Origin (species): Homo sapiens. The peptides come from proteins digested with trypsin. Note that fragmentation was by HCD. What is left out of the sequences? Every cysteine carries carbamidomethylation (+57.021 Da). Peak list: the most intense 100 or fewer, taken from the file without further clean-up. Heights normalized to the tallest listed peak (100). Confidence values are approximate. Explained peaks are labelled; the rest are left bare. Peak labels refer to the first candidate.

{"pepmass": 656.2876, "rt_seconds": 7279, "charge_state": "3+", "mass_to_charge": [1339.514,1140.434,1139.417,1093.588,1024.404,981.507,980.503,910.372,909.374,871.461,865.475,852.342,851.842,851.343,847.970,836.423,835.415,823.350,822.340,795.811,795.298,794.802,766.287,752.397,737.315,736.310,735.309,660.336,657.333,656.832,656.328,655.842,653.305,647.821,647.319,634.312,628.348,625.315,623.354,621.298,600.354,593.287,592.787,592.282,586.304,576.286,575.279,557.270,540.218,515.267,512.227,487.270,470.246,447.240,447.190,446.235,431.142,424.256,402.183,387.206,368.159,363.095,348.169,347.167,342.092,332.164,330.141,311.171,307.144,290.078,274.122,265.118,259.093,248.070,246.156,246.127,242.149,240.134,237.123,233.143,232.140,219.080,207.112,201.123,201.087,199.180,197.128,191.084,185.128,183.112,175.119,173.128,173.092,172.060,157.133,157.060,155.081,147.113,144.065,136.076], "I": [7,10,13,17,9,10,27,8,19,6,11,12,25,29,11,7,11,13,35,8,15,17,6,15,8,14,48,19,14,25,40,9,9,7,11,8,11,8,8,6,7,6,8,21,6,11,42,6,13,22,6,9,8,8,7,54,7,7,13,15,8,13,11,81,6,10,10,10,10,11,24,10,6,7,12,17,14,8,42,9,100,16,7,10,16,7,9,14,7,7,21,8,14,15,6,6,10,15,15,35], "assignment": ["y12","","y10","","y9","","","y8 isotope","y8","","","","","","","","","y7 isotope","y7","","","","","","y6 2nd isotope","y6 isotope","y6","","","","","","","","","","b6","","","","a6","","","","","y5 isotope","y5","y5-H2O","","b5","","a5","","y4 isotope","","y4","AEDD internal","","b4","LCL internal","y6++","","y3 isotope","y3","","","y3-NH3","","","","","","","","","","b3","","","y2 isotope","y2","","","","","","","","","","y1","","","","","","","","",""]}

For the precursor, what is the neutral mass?
1965.841 Da, the result of (m/z minus 1.00728) times 3.

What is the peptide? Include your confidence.
GALCLLAEDDSSCEVN[Deamidated]GR
Confidence in the match: high

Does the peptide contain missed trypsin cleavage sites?
No missed cleavages.

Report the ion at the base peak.
Ion: y2. m/z: 232.140. Corresponds to the last 2 residues (GR), charge 1+.